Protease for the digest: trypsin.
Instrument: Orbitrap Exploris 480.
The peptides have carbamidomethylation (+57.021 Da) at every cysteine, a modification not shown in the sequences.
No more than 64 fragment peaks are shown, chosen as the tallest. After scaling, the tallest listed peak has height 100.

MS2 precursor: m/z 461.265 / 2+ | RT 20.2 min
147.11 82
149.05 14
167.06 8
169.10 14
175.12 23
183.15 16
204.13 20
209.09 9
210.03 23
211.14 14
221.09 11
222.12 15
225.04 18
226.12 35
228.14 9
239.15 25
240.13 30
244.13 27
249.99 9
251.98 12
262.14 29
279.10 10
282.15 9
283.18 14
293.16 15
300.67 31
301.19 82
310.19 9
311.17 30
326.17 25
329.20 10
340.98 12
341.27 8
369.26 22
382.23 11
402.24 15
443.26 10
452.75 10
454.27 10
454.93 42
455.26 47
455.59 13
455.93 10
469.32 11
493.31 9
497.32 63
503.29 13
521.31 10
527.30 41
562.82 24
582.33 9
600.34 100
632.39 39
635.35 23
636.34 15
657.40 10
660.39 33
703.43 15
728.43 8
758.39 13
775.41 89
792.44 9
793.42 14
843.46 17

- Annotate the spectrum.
  147.11 is y(1), 244.13 is y(2)-H2O, 262.14 is y(2), 341.27 is a(3), 369.26 is b(3), 452.75 is precursor-NH3 2+, 469.32 is a(4), 497.32 is b(4), 632.39 is a(5), 660.39 is b(5), 758.39 is b(6)-NH3, 775.41 is b(6)

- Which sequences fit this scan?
  1) RLVQYDK [90%]
Probably mixed in: QKAPLDKPTTPGK [z=3] - 204.13 is y(2), 301.19 is y(3), 402.24 is y(4), 503.29 is y(5), 600.34 is y(6), 728.43 is y(7), 843.46 is y(8)